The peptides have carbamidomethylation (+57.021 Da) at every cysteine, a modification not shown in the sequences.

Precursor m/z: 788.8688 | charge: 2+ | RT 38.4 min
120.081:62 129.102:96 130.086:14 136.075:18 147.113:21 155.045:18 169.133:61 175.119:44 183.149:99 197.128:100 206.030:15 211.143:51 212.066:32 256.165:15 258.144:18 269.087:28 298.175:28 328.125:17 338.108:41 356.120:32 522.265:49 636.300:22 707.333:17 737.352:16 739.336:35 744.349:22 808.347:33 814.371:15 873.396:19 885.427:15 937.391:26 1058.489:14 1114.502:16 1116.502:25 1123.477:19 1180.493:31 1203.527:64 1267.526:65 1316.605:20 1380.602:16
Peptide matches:
#1 VPISGWEGDNM(ox)VEK: firm
PTMs: oxidation on M11; Formula: C68H105N17O24S; Intensity explained: 59%; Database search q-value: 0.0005; Protein: Elongation factor 1 alpha (Q5EUA2); Location: 173-186; Observed mass: 1575.723 Da; Residues whose order the peaks leave open: G8-D9, M11-E13
Marked peaks: 129.102 is y1-18 | 130.086 is y1-17 | 147.113 is y1 | 169.133 is a2 | 197.128 is b2 | 258.144 is y2-18 | 298.175 is internal PIS | 522.265 is y4 | 636.300 is y5 | 707.333 is y13-64^2+ | 739.336 is y13^2+ | 744.349 is y7-64 | 808.347 is y7 | 873.396 is y8-64 | 937.391 is y8 | 1116.502 is y10-64 | 1123.477 is y9 | 1180.493 is y10 | 1203.527 is y11-64 | 1267.526 is y11 | 1316.605 is y12-64 | 1380.602 is y12

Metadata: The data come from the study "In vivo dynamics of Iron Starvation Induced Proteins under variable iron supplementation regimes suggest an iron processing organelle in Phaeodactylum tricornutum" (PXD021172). The sample was prepared from Phaeodactylum tricornutum. Digested with trypsin. Instrument used: Q Exactive Plus.